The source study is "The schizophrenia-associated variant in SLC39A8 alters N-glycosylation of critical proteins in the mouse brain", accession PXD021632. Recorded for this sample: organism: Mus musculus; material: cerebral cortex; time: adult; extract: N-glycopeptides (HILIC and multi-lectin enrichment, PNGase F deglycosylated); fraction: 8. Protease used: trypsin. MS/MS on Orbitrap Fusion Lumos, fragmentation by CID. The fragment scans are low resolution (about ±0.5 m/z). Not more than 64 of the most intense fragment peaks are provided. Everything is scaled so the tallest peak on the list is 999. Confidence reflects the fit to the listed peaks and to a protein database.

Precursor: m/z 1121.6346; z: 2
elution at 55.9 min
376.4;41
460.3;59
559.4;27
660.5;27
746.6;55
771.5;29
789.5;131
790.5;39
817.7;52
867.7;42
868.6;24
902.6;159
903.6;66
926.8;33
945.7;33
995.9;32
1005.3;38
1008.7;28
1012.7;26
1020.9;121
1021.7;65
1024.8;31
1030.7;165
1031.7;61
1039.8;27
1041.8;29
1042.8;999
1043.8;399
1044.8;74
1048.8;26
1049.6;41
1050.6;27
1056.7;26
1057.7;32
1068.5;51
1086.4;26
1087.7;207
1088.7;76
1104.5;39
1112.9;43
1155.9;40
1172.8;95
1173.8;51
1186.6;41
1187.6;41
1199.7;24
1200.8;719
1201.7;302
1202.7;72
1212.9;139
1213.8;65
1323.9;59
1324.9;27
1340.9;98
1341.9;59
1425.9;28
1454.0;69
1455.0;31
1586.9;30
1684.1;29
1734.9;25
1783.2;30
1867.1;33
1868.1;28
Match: (tmt)-N(deam)N(deam)VTEIQGIPGAASGLIK(tmt)
Assignment confidence: almost certain
PTMs: a TMT 6/10/11-plex tag on the N-terminus, deamidation on N1, deamidation on N2 and a TMT 6/10/11-plex tag on K18
Matched intensity: 81%
Bond coverage: 12 of 17
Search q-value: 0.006
Precursor neutral mass: 2241.255 Da
Order taken from the database: N1-N2, G11-A12, S14-I17
Peak annotations: {"y1": 376.4, "y5": 746.6, "y6": 817.7, "y8": 945.7, "y9": 1042.8, "y10": 1155.9, "y11": 1212.9, "y12": 1340.9, "y13": 1454.0, "y15": 1684.1, "y16": 1783.2, "b2": 460.3, "b3": 559.4, "b4": 660.5, "b5": 789.5, "b6": 902.6, "b7": 1030.7, "b8": 1087.7, "b9": 1200.8, "b12": 1425.9, "b17": 1867.1, "y9-H2O": 1024.8, "y12-NH3": 1323.9, "b5-H2O": 771.5, "b7-H2O": 1012.7, "a9": 1172.8, "parent-H2O²⁺": 1112.9, "b5 isotope": 790.5, "b6 isotope": 903.6, "b7 isotope": 1031.7, "y9 isotope": 1043.8, "b8 isotope": 1088.7, "b9 isotope": 1201.7, "y11 isotope": 1213.8, "y12-NH3 isotope": 1324.9, "y12 isotope": 1341.9, "y13 isotope": 1455.0, "b17 isotope": 1868.1}